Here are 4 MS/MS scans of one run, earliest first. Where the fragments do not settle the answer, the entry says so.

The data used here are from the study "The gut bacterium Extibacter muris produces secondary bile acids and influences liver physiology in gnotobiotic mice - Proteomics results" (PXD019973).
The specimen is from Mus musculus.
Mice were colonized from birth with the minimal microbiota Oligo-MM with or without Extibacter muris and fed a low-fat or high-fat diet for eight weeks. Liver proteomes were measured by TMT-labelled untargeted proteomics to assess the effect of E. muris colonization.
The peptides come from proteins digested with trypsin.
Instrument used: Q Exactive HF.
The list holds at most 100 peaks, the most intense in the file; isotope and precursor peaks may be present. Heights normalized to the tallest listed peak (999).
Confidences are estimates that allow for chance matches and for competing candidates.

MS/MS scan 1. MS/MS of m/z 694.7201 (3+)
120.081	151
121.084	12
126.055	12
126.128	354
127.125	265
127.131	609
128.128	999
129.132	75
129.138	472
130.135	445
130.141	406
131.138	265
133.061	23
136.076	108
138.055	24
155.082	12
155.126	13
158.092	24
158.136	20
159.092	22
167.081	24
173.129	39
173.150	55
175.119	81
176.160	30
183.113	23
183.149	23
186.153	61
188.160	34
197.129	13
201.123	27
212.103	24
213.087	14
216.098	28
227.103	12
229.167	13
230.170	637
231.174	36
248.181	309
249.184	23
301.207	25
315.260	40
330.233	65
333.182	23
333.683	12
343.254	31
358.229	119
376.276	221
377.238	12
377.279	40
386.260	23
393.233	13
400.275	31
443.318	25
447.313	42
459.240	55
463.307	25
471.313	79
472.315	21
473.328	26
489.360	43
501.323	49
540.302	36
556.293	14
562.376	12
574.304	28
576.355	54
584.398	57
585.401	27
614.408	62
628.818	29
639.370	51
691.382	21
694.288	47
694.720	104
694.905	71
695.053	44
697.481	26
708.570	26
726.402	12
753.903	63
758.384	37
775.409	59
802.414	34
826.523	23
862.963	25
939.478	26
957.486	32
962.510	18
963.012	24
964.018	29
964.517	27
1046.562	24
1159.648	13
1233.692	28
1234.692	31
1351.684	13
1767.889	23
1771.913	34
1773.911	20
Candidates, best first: unidentified
Precursor neutral mass: 2081.138 Da

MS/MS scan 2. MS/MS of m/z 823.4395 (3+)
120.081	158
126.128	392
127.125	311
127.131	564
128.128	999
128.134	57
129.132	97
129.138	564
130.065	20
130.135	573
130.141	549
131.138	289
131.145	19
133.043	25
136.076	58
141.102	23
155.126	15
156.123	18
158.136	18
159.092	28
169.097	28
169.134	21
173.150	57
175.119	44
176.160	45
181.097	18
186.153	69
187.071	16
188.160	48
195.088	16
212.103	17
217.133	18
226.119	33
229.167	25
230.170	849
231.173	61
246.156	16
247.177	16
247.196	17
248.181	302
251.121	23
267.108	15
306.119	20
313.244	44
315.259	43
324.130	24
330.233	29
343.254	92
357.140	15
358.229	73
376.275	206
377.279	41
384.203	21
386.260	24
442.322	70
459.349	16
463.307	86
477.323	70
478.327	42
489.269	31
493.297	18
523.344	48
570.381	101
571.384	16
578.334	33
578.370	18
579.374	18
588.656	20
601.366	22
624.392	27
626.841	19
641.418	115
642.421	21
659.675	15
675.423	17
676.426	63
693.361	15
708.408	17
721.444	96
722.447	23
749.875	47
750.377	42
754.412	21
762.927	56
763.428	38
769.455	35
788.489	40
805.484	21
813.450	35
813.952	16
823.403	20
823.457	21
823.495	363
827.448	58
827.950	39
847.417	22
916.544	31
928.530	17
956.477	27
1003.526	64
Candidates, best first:
  [+229.1629]-QMYGK[+229.1629]GEMDTFPTFK[+229.1629] via the M+1 peak (99%)
Precursor neutral mass: 2467.297 Da (M+1 peak)
Peaks accounted for: reporter ion 128.128; whole tag 230.170; reporter ion 130.135; reporter ion 127.131; reporter ion 129.138; reporter ion 130.141; reporter ion 126.128; reporter ion 127.125; reporter ion 131.138; y1 376.275; imm. F 120.081; reporter ion 129.132; y4 721.444; b1 358.229; whole tag isotope 231.173; imm. Y 136.076; reporter ion 128.134; y2 523.344; b9 2+ 749.875; b9 2+ isotope 750.377; y1 isotope 377.279; b2 489.269; a1 330.233; y3 624.392; y4 isotope 722.447; b7 2+ 626.841; reporter ion 131.145

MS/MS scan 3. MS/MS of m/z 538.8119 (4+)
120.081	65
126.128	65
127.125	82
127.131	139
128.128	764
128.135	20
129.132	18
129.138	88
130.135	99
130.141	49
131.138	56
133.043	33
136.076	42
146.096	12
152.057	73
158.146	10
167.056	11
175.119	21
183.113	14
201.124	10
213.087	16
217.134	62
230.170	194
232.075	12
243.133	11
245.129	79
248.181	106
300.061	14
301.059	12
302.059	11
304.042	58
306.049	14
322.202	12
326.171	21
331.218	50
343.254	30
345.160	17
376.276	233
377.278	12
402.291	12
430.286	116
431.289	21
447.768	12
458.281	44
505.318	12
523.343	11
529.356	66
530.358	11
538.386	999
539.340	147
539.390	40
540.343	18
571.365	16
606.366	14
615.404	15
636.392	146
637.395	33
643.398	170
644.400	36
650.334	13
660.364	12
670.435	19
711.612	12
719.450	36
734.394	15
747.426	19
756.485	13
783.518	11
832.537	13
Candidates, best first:
  [+229.1629]-TVVNISSLC[+57.0215]ALQPYK[+229.1629] via the M+1 peak (99%)
Precursor neutral mass: 2151.218 Da (M+1 peak)
Peaks accounted for: reporter ion 128.128; y1 376.276; whole tag 230.170; b4 643.398; y3 636.392; reporter ion 127.131; b2 430.286; reporter ion 130.135; reporter ion 129.138; reporter ion 127.125; b3 529.356; reporter ion 126.128; reporter ion 131.138; b1 331.218; reporter ion 130.141; imm. Y 136.076; b4 isotope 644.400; imm. C(cam) 133.043; y3 isotope 637.395; b2 isotope 431.289; reporter ion 128.135; y4-NH3 747.426; reporter ion 129.132; internal-LC[+57.0215]A 345.160; a4 615.404; internal-IS-H2O 183.113; b5 756.485; internal-C[+57.0215]A 232.075; a2 402.291; y1 isotope 377.278; b3 isotope 530.358; internal-IS 201.124

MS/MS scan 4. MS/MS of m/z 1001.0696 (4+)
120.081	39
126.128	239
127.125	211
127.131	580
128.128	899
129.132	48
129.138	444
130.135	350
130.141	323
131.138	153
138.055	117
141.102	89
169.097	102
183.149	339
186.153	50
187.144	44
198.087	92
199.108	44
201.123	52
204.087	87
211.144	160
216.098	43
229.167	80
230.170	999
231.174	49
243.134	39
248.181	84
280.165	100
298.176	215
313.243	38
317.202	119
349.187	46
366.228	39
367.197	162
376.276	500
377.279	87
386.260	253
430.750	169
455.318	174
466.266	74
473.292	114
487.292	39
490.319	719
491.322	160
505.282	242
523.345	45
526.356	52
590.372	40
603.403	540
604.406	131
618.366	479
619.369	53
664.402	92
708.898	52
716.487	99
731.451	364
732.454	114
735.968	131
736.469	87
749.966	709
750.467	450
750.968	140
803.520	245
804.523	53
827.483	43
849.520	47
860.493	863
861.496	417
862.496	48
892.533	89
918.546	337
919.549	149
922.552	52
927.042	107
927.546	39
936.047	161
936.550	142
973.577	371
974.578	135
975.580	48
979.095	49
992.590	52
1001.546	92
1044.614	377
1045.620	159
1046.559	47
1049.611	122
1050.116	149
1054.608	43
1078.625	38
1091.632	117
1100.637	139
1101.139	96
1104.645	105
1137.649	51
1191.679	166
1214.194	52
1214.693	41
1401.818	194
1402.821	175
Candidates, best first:
  [+229.1629]-STSLLELAPK[+229.1629]PTSSINTIDTAPLSSVDSLINK[+229.1629] via the M+1 peak (98%)
Precursor neutral mass: 4000.249 Da (M+1 peak)
Peaks accounted for: whole tag 230.170; reporter ion 128.128; b6 860.493; y2 490.319; b10 2+ 749.966; reporter ion 127.131; y3 603.403; y1 376.276; b4 618.366; b10 2+ isotope 750.467; reporter ion 129.138; b6 isotope 861.496; b8 1044.614; b7 973.577; b5 731.451; reporter ion 130.135; internal-PL-CO 183.149; y6 918.546; reporter ion 130.141; y5 803.520; b3 505.282; reporter ion 126.128; internal-PLS 298.176; reporter ion 127.125; y11 1401.818; y11 isotope 1402.821; internal-PK[+229.1629] 455.318; y9 1191.679; b14 2+ 936.047; internal-PL 211.144; y2 isotope 491.322; b8 isotope 1045.620; reporter ion 131.138; y6 isotope 919.549; b16 2+ isotope 1050.116; b14 2+ isotope 936.550; b10 2+ 2nd isotope 750.968; b7 isotope 974.578; y3 isotope 604.406; b16 2+ 1049.611; b1 317.202; b17-NH3 2+ 1091.632; y2-NH3 473.292; b5 isotope 732.454; b14-H2O 2+ 927.042; y8 1104.645; internal-AP 169.097; internal-PLS-H2O 280.165; y4 716.487; internal-NT-H2O 198.087; b13 2+ 892.533; internal-AP-CO 141.102; y1 isotope 377.279; b4 isotope 619.369; y5 isotope 804.523; b15 2+ 992.590; b19 2+ 1214.194; internal-SL 201.123; internal-APK[+229.1629] 526.356; whole tag isotope 231.174; reporter ion 129.132; b6 2nd isotope 862.496; b7 2nd isotope 975.580; internal-PT 199.108; internal-NT 216.098; internal-PK[+229.1629]PTSS 827.483; b19 2+ isotope 1214.693; a4 590.372; b14-H2O 2+ isotope 927.546; internal-LE 243.134